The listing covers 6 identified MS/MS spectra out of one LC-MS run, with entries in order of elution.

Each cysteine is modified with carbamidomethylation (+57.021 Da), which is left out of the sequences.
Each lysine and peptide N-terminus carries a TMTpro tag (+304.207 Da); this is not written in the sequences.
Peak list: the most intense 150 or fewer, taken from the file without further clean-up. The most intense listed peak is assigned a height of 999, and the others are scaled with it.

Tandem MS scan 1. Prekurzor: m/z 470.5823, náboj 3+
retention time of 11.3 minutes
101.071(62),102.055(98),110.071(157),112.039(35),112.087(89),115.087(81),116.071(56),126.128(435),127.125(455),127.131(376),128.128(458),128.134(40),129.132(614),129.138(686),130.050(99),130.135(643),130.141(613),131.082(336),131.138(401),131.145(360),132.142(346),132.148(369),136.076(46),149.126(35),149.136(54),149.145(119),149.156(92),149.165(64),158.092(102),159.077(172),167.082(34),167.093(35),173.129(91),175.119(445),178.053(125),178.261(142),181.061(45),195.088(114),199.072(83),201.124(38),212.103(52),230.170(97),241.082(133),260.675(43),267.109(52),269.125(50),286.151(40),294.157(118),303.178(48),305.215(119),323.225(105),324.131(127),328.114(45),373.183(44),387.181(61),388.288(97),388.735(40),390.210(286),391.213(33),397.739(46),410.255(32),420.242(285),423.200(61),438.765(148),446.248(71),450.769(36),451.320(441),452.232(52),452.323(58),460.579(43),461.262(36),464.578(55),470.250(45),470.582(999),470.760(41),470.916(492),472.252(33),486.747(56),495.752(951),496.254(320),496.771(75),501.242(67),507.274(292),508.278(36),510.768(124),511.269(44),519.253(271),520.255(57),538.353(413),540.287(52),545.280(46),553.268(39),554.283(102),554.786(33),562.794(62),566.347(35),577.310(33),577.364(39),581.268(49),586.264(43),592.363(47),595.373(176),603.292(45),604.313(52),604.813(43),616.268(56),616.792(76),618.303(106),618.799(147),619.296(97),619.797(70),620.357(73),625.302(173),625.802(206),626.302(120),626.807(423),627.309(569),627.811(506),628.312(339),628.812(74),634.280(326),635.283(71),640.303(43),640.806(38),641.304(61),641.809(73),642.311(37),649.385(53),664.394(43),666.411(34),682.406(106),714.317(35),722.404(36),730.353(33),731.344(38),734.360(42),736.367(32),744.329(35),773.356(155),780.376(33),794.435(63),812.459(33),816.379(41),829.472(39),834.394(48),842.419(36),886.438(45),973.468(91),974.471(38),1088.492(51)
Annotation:
101.071	imm Q
102.055	imm E
112.087	imm R-NH3
126.128	reporter ion
127.125	reporter ion
127.131	reporter ion
128.128	reporter ion
128.134	reporter ion
129.132	reporter ion
129.138	reporter ion
130.135	reporter ion
130.141	reporter ion
131.138	reporter ion
131.145	reporter ion
132.142	reporter ion
132.148	reporter ion
158.092	y1-NH3
175.119	y1
286.151	y2-NH3
303.178	y2
305.215	intact tag
373.183	y3-NH3
387.181	y6-NH3^2
388.735	b4^2
390.210	y3
391.213	y3 13C
420.242	b1
446.248	b5^2
452.232	y7^2
464.578	prec-H2O^3
470.582	prec^3
470.916	prec^3 13C
472.252	internal SLRD
486.747	y8-H2O^2
495.752	y8^2
496.254	y8^2 13C
501.242	y4-H2O
507.274	b2
508.278	b2 13C
510.768	b6^2
511.269	b6^2 13C
519.253	y4
520.255	y4 13C
545.280	b7-H2O^2
554.283	b7^2
554.786	b7^2 13C
592.363	a3
616.268	y5-H2O
620.357	b3
634.280	y5
635.283	y5 13C
773.356	y6-NH3
886.438	y7-NH3
973.468	y8-NH3
974.471	y8-NH3 13C
Putative peptide: DSLRDESQR (prob. 99%)
Error: +1.4 ppm
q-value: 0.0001
Species: Mus musculus
Measured neutral mass: 1408.725 Da

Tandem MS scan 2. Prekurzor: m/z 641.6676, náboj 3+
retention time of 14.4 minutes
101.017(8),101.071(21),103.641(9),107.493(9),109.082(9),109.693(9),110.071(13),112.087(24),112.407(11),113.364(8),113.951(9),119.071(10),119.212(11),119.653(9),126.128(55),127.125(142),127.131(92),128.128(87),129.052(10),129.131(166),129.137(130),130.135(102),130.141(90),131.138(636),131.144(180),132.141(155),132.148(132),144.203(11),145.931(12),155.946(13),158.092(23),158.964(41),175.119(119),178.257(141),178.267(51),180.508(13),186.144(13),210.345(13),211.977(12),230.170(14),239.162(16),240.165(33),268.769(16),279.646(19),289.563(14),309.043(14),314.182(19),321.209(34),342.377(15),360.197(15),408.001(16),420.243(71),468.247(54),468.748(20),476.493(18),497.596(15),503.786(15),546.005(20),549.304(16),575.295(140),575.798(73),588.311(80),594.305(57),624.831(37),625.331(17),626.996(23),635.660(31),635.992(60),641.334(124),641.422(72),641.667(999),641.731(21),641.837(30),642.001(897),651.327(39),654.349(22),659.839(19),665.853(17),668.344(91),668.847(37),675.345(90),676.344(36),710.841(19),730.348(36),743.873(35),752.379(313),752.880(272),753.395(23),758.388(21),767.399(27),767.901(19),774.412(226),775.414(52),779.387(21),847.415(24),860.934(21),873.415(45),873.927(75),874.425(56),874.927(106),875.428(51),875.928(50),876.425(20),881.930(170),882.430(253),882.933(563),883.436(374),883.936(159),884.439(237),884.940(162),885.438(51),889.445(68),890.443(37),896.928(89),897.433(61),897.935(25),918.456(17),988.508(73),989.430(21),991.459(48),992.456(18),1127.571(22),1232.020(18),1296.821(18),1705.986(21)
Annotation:
101.071	imm Q
112.087	imm R-NH3
126.128	reporter ion
127.125	reporter ion
127.131	reporter ion
128.128	reporter ion
129.131	reporter ion
129.137	reporter ion
130.135	reporter ion
130.141	reporter ion
131.138	reporter ion
131.144	reporter ion
132.141	reporter ion
132.148	reporter ion
158.092	y1-NH3
175.119	y1
420.243	b1
468.247	b6^2
468.748	b6^2 13C
575.295	b8^2
575.798	b8^2 13C
588.311	y5
594.305	b3
624.831	b9^2
625.331	b9^2 13C
635.660	prec-H2O^3
635.992	prec-NH3^3
641.667	prec^3
642.001	prec^3 13C
651.327	b4
659.839	b10-NH3^2
668.344	b10^2
668.847	b10^2 13C
675.345	y6
676.344	y6 13C
743.873	y14-NH3^2
752.379	y14^2
752.880	y14^2 13C
758.388	b12-H2O^2
767.399	b12^2
767.901	b12^2 13C
774.412	y7
775.414	y7 13C
779.387	b5
889.445	y8
890.443	y8 13C
918.456	b6-NH3
988.508	y9
1127.571	y10-NH3
Putative peptide: DSSGQRVDVSPTSQR (prob. 99%)
Error: +1.6 ppm
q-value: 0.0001
Species: Mus musculus
Measured neutral mass: 1921.981 Da

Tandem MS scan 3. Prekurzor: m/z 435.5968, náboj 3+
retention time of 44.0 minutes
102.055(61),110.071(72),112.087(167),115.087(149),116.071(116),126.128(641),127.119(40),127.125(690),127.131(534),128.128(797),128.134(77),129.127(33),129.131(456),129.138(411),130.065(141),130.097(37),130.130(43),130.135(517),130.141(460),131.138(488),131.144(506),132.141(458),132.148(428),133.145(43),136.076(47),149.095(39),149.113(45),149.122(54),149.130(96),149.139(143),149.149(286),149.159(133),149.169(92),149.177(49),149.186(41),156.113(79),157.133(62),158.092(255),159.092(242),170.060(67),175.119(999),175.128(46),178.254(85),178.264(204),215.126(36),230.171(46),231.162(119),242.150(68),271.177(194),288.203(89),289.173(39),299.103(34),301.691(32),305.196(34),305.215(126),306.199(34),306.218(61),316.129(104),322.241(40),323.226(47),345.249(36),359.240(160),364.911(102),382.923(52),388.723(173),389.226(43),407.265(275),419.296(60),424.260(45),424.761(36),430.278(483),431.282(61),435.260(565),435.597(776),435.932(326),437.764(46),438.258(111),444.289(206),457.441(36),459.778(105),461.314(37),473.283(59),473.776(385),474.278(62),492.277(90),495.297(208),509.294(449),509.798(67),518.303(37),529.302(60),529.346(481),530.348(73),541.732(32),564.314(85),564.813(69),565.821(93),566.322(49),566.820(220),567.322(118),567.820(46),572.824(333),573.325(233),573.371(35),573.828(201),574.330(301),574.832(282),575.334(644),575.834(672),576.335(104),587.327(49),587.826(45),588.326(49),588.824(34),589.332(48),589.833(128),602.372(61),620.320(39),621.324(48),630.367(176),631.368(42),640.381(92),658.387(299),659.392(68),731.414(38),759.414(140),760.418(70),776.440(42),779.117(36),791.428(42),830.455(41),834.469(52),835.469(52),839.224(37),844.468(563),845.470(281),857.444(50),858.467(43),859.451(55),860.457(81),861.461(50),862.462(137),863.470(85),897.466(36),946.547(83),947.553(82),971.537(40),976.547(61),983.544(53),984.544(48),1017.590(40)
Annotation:
102.055	imm E
112.087	imm R-NH3
126.128	reporter ion
127.119	reporter ion
127.125	reporter ion
127.131	reporter ion
128.128	reporter ion
128.134	reporter ion
129.127	reporter ion
129.131	reporter ion
129.138	reporter ion
130.130	reporter ion
130.135	reporter ion
130.141	reporter ion
131.138	reporter ion
131.144	reporter ion
132.141	reporter ion
132.148	reporter ion
133.145	reporter ion
158.092	y1-NH3
159.092	imm W
175.119	y1
231.162	b1^2
242.150	internal VAA
271.177	y2-NH3
288.203	y2
305.215	intact tag
306.218	intact tag 13C
316.129	internal WE
359.240	y3
388.723	b3^2
389.226	b3^2 13C
430.278	y4
431.282	y4 13C
435.597	prec^3
435.932	prec^3 13C
438.258	b4^2
461.314	b1
473.776	b5^2
474.278	b5^2 13C
509.294	b6^2
509.798	b6^2 13C
529.346	y5
530.348	y5 13C
630.367	b2-NH3
631.368	b2-NH3 13C
640.381	y6-H2O
658.387	y6
659.392	y6 13C
759.414	b3-NH3
760.418	b3-NH3 13C
776.440	b3
844.468	y7
845.470	y7 13C
946.547	b5
947.553	b5 13C
1017.590	b6
Putative peptide: RWEVAALR (prob. 99%)
Error: +0.0 ppm
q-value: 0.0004
Species: Mus musculus
Measured neutral mass: 1303.769 Da

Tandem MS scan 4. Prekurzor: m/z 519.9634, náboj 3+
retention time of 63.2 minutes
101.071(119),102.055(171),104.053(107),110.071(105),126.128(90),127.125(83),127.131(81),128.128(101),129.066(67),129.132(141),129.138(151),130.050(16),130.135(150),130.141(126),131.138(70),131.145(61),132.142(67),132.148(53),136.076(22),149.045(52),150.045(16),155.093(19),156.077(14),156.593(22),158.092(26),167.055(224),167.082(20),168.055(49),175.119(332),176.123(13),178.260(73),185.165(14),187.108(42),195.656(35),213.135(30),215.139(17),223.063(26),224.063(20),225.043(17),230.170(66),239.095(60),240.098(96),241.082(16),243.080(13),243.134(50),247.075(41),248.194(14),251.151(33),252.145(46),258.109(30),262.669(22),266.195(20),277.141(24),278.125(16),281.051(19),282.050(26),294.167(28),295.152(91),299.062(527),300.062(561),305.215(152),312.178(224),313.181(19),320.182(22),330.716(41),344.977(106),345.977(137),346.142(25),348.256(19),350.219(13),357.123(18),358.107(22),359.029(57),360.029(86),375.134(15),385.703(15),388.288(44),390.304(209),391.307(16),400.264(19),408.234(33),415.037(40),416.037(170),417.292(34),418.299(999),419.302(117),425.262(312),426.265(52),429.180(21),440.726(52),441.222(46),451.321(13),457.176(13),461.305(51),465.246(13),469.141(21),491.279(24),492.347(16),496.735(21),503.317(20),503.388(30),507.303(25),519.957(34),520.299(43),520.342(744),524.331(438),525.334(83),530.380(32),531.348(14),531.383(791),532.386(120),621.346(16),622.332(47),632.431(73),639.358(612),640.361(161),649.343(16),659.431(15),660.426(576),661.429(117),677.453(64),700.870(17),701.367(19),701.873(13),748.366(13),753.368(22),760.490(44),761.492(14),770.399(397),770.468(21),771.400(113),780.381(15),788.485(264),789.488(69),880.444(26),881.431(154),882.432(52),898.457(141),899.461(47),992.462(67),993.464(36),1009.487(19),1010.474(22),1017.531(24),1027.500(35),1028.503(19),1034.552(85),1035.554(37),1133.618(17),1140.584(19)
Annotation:
101.071	imm Q
102.055	imm E
104.053	imm M
110.071	imm H
126.128	reporter ion
127.125	reporter ion
127.131	reporter ion
128.128	reporter ion
129.132	reporter ion
129.138	reporter ion
130.135	reporter ion
130.141	reporter ion
131.138	reporter ion
131.145	reporter ion
132.142	reporter ion
132.148	reporter ion
156.593	y2^2
158.092	y1-NH3
175.119	y1
176.123	y1 13C
213.135	y3^2
215.139	internal LE-CO
240.098	internal EQ-H2O
243.134	internal LE
247.075	internal MD
251.151	internal IH
258.109	internal EQ
262.669	y4^2
294.167	y2-H2O
295.152	y2-NH3
305.215	intact tag
312.178	y2
313.181	y2 13C
320.182	y5^2
346.142	internal MDV
350.219	internal VIH
375.134	internal QMD
385.703	y6^2
390.304	a1
391.307	a1 13C
408.234	y3-NH3
418.299	b1
419.302	b1 13C
425.262	y3
426.265	y3 13C
440.726	y7-H2O^2
441.222	y7-NH3^2
465.246	internal DVIH
503.388	a2
507.303	y4-NH3
524.331	y4
525.334	y4 13C
531.383	b2
532.386	b2 13C
621.346	y5-H2O
622.332	y5-NH3
632.431	a3
639.358	y5
640.361	y5 13C
660.426	b3
661.429	b3 13C
753.368	y6-NH3
760.490	a4
761.492	a4 13C
770.399	y6
770.468	b4-H2O
771.400	y6 13C
788.485	b4
789.488	b4 13C
880.444	y7-H2O
881.431	y7-NH3
882.432	y7-NH3 13C
898.457	y7
899.461	y7 13C
1009.487	y8-H2O
1010.474	y8-NH3
1017.531	b6-NH3
1027.500	y8
1028.503	y8 13C
1034.552	b6
1035.554	b6 13C
1133.618	b7
1140.584	y9
Putative peptide: ILEQMDVIHR (prob. 99%)
Error: +0.9 ppm
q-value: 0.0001
Species: Mus musculus
Measured neutral mass: 1556.868 Da

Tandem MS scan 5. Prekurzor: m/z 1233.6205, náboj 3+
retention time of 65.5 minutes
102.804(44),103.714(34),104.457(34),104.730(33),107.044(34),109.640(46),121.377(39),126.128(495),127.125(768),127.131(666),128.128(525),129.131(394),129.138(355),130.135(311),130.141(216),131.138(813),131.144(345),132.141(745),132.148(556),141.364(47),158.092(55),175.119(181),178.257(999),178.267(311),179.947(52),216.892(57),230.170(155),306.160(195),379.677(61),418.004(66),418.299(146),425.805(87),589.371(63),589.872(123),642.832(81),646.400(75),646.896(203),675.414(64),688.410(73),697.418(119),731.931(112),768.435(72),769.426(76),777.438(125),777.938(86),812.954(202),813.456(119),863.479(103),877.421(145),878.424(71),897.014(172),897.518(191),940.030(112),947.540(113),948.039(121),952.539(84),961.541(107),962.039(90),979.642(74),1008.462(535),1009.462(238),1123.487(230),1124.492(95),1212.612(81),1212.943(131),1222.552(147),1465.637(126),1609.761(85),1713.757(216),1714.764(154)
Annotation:
126.128	reporter ion
127.125	reporter ion
127.131	reporter ion
128.128	reporter ion
129.131	reporter ion
129.138	reporter ion
130.135	reporter ion
130.141	reporter ion
131.138	reporter ion
131.144	reporter ion
132.141	reporter ion
132.148	reporter ion
158.092	y1-NH3
175.119	y1
306.160	y2
418.299	b1
425.805	b2^2
589.872	b5^2
646.896	b6^2
688.410	b7-H2O^2
697.418	b7^2
768.435	b8-H2O^2
777.438	b8^2
777.938	b8^2 13C
812.954	b9^2
813.456	b9^2 13C
877.421	y7
878.424	y7 13C
979.642	b3
1008.462	y8
1009.462	y8 13C
1123.487	y9
1124.492	y9 13C
1222.552	y10
1465.637	y12
1713.757	y14
1714.764	y14 13C
Putative peptide: LKEAQNTCAM[+15.9949]LTTFNEVDMSNIQEMR (prob. 90%)
Error: +8.8 ppm
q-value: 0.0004
Species: Mus musculus
Measured neutral mass: 3697.840 Da

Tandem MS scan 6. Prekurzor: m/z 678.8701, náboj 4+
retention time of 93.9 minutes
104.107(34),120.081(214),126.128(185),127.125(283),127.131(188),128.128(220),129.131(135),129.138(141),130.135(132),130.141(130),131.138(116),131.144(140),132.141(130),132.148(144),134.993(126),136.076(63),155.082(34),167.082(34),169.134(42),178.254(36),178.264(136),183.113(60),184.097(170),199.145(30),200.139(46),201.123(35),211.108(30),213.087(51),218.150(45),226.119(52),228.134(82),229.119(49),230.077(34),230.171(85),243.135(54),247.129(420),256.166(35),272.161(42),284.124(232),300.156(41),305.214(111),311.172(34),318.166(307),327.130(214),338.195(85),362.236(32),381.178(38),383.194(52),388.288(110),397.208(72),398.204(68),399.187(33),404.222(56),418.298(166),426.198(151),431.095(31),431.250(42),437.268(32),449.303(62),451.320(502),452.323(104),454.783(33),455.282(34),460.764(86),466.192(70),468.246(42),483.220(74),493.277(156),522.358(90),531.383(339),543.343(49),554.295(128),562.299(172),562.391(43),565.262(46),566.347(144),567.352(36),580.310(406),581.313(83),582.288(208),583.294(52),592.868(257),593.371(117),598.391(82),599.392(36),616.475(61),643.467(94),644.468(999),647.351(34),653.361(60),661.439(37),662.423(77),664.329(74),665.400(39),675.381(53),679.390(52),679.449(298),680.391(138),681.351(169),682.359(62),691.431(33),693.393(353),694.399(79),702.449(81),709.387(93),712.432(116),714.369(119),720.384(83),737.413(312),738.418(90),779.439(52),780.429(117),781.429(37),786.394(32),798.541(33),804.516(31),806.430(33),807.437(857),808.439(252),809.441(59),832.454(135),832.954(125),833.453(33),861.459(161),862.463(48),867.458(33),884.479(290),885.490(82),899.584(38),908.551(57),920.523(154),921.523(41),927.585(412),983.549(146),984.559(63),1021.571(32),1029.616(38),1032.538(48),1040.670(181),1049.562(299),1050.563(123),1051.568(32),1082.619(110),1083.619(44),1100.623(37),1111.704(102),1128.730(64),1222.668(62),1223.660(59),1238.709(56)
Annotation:
120.081	imm F
126.128	reporter ion
127.125	reporter ion
127.131	reporter ion
128.128	reporter ion
129.131	reporter ion
129.138	reporter ion
130.135	reporter ion
130.141	reporter ion
131.138	reporter ion
131.144	reporter ion
132.141	reporter ion
132.148	reporter ion
256.166	internal VGV
305.214	intact tag
327.130	internal PDN
362.236	b1
426.198	internal PDNV
451.320	y1
452.323	y1 13C
483.220	internal PDNVG
493.277	b2
562.299	b3-H2O
566.347	y2
567.352	y2 13C
580.310	b3
581.313	b3 13C
582.288	internal PDNVGV
583.294	internal PDNVGV 13C
665.400	a4
675.381	b4-H2O
693.393	b4
694.399	b4 13C
720.384	y4-NH3
737.413	y4
738.418	y4 13C
779.439	a5
807.437	b5
808.439	b5 13C
809.441	b5 13C2
832.454	y13^2
832.954	y13^2 13C
833.453	y13^2 13C2
867.458	y5-NH3
884.479	y5
885.490	y5 13C
920.523	b6
921.523	b6 13C
983.549	y6
984.559	y6 13C
1021.571	a7
1032.538	b7-NH3
1049.562	b7
1050.563	b7 13C
1051.568	b7 13C2
1082.619	y7
1083.619	y7 13C
1238.709	y9
Putative peptide: GMSLNLEPDNVGVVVFGNDK (prob. 99%)
Error: +2.3 ppm
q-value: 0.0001
Species: Mus musculus
Measured neutral mass: 2711.451 Da

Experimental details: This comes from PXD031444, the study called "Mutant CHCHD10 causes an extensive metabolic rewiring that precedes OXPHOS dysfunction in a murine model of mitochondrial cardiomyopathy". The specimen is from Mus musculus. Conditions of this sample: material: heart. Proteins were subjected to digestion with trypsin. Which instrument and fragmentation? Orbitrap Fusion Lumos and HCD.